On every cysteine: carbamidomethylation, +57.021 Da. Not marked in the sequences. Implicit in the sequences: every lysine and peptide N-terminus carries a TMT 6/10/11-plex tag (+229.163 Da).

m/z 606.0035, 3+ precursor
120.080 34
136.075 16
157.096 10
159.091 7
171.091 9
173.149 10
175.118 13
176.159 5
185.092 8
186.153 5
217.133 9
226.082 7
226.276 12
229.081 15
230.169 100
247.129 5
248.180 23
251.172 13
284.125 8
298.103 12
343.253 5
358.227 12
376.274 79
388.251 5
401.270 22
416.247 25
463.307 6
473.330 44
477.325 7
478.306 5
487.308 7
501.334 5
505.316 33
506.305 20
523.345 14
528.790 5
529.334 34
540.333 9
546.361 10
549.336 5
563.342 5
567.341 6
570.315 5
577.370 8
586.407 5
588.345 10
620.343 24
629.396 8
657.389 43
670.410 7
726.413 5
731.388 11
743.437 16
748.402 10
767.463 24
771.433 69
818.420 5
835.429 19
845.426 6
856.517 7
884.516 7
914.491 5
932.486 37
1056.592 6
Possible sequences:
- WLQNIPSQDEK | very strong, 99%
PTMs: only the fixed ones
Chemical formula: C76[13C]8H132N18[15N]2O24
Calculated monoisotopic mass: 1814.9932 Da
Explained intensity: 54%
Bonds covered: 10 of 10
Protein's organism: Homo sapiens
Stretches of unproven order: none
Identified fragments:
120.080 34 ?
136.075 16 ?
157.096 10 int(PS-CO)
159.091 7 W immonium
171.091 9 ?
173.149 10 ?
175.118 13 ?
176.159 5 ?
185.092 8 int(PS)
186.153 5 ?
217.133 9 ?
226.082 7 ?
226.276 12 ?
229.081 15 ?
230.169 100 cleaved tag
247.129 5 ?
248.180 23 ?
251.172 13 ?
284.125 8 ?
298.103 12 ?
343.253 5 ?
358.227 12 ?
376.274 79 y1
388.251 5 a1
401.270 22 ?
416.247 25 b1
463.307 6 ?
473.330 44 ?
477.325 7 ?
478.306 5 ?
487.308 7 y2-H2O
501.334 5 a2
505.316 33 y2
506.305 20 ?
523.345 14 ?
528.790 5 ?
529.334 34 b2
540.333 9 ?
546.361 10 ?
549.336 5 ?
563.342 5 ?
567.341 6 ?
570.315 5 ?
577.370 8 ?
586.407 5 ?
588.345 10 ?
620.343 24 y3
629.396 8 a3
657.389 43 b3
670.410 7 ?
726.413 5 ?
731.388 11 ?
743.437 16 a4
748.402 10 y4
767.463 24 ?
771.433 69 b4
818.420 5 ?
835.429 19 y5
845.426 6 ?
856.517 7 a5
884.516 7 b5
914.491 5 ?
932.486 37 y6
1056.592 6 ?

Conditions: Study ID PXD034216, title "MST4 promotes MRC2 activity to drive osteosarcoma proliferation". Sampled organism(s): Homo sapiens. Sample conditions: strain: SaOS-2; material: osteosarcoma cells; tmt mix: MST4 overexpression and empty vector control, three replicates each. Protease used: trypsin. Recorded with HCD fragmentation (instrument: Orbitrap Fusion).